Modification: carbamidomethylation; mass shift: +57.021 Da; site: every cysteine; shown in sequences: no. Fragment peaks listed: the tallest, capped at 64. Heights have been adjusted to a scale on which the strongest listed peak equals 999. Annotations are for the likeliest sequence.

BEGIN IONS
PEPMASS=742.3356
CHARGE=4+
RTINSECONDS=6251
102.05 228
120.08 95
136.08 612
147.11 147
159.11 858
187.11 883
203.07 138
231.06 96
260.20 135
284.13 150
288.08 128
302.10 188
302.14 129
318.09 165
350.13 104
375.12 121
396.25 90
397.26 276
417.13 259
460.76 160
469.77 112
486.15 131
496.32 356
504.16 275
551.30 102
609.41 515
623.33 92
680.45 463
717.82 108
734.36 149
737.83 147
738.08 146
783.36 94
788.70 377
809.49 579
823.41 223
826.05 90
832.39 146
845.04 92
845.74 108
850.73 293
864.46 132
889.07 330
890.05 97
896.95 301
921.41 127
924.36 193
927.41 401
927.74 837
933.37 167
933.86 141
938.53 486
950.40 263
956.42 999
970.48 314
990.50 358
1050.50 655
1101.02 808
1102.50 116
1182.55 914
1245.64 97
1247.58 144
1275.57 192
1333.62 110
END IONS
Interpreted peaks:
- 147.11: y1 +K
- 260.20: y2 +L
- 397.26: y3 +H
- 496.32: y4 +V
- 609.41: y5 +L
- 680.45: y6 +A
- 809.49: y7 +E
- 938.53: y8 +E
- 469.77: y8 2+
- 551.30: y9 2+ +Y
- 1245.64: y11 +GS
- 623.33: y11 2+
- 823.41: y14 2+ +RED
- 896.95: y15 2+ +F
- 970.48: y16 2+ +F
- 1050.50: y17 2+ +C
- 1101.02: y18 2+ +T
- 734.36: y18 3+
- 1182.55: y19 2+ +Y
- 788.70: y19 3+
- 850.73: y21 3+ +GE
- 889.07: y22 3+ +D
- 927.41: y23 3+ +D
- 956.42: y24 3+ +S
- 187.11: b2 +VS
- 302.14: b3 +D
- 933.37: b16 2+
- 396.25: y7-H2O 2+
- 460.76: y8-H2O 2+
- 284.13: b3-H2O
- 924.36: b16-H2O 2+
- 159.11: a2
- 737.83: precursor-H2O 4+
- 738.08: precursor-NH3 4+
- 203.07: internal SD
- 231.06: internal DD
- 288.08: internal DDG
- 302.10: internal DGE
- 318.09: internal SDD
- 350.13: internal GEY
- 375.12: internal SDDG
- 102.05: imm. E
- 120.08: imm. F
- 136.08: imm. Y
- 927.74: y23 3+ M+1
Match: VSDDGEYTCFFREDGSYEEALVHLK (99%)
Mods: only the fixed ones
Monoisotopic mass: 2965.3076 Da
Matched intensity: 83%
Bond coverage: 20 of 24
Organism: Homo sapiens
Observed mass: 2965.313 Da

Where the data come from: This one is from Homo sapiens. Protease: trypsin. Which fragmentation method? HCD.